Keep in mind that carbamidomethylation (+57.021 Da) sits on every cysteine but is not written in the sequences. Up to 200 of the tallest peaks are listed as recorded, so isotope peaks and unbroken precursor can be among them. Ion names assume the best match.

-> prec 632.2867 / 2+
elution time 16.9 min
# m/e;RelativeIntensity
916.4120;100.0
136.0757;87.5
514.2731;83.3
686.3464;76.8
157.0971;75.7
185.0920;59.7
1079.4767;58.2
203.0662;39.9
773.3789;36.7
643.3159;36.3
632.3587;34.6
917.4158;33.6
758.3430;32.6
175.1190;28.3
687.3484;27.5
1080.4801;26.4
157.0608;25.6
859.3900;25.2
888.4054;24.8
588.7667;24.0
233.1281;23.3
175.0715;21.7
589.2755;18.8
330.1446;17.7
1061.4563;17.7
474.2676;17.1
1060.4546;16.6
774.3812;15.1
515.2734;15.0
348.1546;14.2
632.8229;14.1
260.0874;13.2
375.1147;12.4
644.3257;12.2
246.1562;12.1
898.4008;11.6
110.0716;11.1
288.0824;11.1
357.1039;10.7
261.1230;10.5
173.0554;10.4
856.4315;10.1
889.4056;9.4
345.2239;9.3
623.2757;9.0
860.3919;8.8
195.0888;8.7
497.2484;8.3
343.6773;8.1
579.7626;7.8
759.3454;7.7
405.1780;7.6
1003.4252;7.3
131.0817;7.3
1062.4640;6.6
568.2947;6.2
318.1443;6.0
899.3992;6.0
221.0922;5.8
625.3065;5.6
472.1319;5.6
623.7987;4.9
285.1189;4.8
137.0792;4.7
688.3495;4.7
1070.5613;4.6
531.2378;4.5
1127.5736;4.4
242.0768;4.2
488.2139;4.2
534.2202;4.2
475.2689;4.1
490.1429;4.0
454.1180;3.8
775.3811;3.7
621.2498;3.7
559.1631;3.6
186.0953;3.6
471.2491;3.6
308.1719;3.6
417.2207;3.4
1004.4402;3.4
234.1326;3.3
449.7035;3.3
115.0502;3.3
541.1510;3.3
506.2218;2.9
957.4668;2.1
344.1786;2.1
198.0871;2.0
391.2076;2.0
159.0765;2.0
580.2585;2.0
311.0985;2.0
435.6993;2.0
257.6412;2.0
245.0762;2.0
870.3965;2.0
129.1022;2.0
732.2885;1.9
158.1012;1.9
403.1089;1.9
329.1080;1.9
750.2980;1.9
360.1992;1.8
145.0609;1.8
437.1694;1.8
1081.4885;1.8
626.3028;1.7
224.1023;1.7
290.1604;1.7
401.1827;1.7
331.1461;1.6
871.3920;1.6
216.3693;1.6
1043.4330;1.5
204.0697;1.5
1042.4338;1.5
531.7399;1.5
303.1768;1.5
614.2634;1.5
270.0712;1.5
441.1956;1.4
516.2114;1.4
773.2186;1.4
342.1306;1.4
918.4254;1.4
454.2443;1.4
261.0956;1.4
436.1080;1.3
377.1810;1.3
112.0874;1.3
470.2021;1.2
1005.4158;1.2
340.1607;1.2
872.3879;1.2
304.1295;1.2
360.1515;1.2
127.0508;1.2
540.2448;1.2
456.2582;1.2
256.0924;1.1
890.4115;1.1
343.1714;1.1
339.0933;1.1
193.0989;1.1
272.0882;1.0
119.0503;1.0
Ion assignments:
175.1190  y1
303.1768  y2
360.1992  y3
417.2207  y4
514.2731  y5
643.3159  y6
758.3430  y7
859.3900  y8
916.4120  y9
1079.4767  y10
540.2448  y10++
588.7667  y11++
185.0920  b2
348.1546  b3
405.1780  b4
506.2218  b5
621.2498  b6
750.2980  b7
343.1714  y3-NH3
497.2484  y5-NH3
625.3065  y6-H2O
898.4008  y9-H2O
449.7035  y9-H2O++
1061.4563  y10-H2O
531.2378  y10-H2O++
579.7626  y11-H2O++
330.1446  b3-H2O
488.2139  b5-H2O
732.2885  b7-H2O
157.0971  a2
377.1810  a4
623.2757  precursor-H2O++
115.0502  int GG
131.0817  int GT-CO
159.0765  int GT
193.0989  int YG-CO
221.0922  int YG
233.1281  int PY-CO
245.0762  int DE
261.1230  int PY
318.1443  int PYG
340.1607  int PGGQ
342.1306  int DEP
437.1694  int YGTD
534.2202  int PYGTD
112.0874  imm. R-NH3
136.0757  imm. Y
137.0792  imm. Y isotope
158.1012  a2 isotope
186.0953  b2 isotope
234.1326  int PY-CO isotope
331.1461  b3-H2O isotope
515.2734  y5 isotope
531.7399  y10-H2O++ isotope
759.3454  y7 isotope
860.3919  y8 isotope
899.3992  y9-H2O isotope
917.4158  y9 isotope
918.4254  y9 2nd isotope
1062.4640  y10-H2O isotope
1080.4801  y10 isotope
1081.4885  y10 2nd isotope
Peptide candidates:
- SPYGTDEPGGQR | 99%
Precursor mass error: +4.8 ppm
Intensity explained: 59%
Bonds covered: 11 of 11
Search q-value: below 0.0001
From protein: FHA domain-containing protein (FRAAL6520, Q0RBP1)
Protein positions: 37-48
Taxon: Frankia alni
Stretches of unproven order: none
Probable co-eluting peptide: HGLTPDGQVGQR [z=2] - b2 195.0888, b3 308.1719, y8 856.4315, y10 1070.5613, y11 1127.5736

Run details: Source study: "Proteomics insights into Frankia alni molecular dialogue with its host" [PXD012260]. The sample was obtained from Frankia alni ACN14a. Conditions of this sample: strain: ACN14a. Digestion protease: trypsin. MS used: Q Exactive.